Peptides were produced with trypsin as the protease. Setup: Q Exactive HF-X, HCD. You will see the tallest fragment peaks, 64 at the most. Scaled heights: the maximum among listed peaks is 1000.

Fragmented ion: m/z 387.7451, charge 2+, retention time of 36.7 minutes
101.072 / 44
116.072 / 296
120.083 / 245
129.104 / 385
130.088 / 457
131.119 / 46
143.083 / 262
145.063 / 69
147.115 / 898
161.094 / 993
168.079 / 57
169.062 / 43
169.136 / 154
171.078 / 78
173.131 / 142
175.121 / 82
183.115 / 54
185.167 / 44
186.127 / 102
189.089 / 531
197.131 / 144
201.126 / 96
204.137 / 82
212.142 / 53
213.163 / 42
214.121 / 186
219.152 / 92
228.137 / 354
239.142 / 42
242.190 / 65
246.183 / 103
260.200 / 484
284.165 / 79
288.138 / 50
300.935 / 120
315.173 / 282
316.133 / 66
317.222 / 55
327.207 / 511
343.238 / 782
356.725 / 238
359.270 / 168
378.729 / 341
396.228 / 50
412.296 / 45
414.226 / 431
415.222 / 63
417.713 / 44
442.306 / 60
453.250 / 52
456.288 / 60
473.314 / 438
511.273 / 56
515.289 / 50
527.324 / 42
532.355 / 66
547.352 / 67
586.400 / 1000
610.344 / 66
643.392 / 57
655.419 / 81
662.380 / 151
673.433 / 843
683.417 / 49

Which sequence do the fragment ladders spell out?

The precursor at m/z 387.7451, charge 2+, has a neutral mass of 773.476 Da.

y series, C-terminal residue first, counted from water plus a proton (19.018):
y1 147.115: +128.097 = K
y2 260.200: +113.085 = L/I
y3 359.270: +99.070 = V
y4 473.314: +114.044 = N
y5 586.400: +113.086 = L/I
y6 673.433: +87.033 = S
Interval from the last y ion to the full peptide (MH+): 101.05 = T

Reading from the N-terminal end, the b series starts at a proton (1.007):
b2 189.089: +188.082 = a gap (could be G + M, or S + T, in either order)
b? 515.289: +326.200 = residues not identified by this step
Delta (MH+ - H2O - last b): 241.18 = a gap (could be K + L/I, in either order)

Peptide match TSLNVIK; calc. mass 773.465 Da. The mass differences alone cannot distinguish L from I.

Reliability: 99%
What each peak is: y1-H2O at 129.10, y1-NH3 at 130.09, y1 at 147.12, a2 at 161.09, b2-H2O at 171.08, internal-SL-CO at 173.13, internal-SL-H2O at 183.12, internal-VI-CO at 185.17, internal-NV-CO at 186.13, b2 at 189.09, internal-SL at 201.13, internal-VI at 213.16, internal-NV at 214.12, internal-LN at 228.14, y2-H2O at 242.19, y2 at 260.20, b3-H2O at 284.17, internal-SLN at 315.17, internal-LNV at 327.21, y3 at 359.27, y4-NH3 at 456.29, y4 at 473.31, b5 at 515.29, y5 at 586.40, y6-H2O at 655.42, y6 at 673.43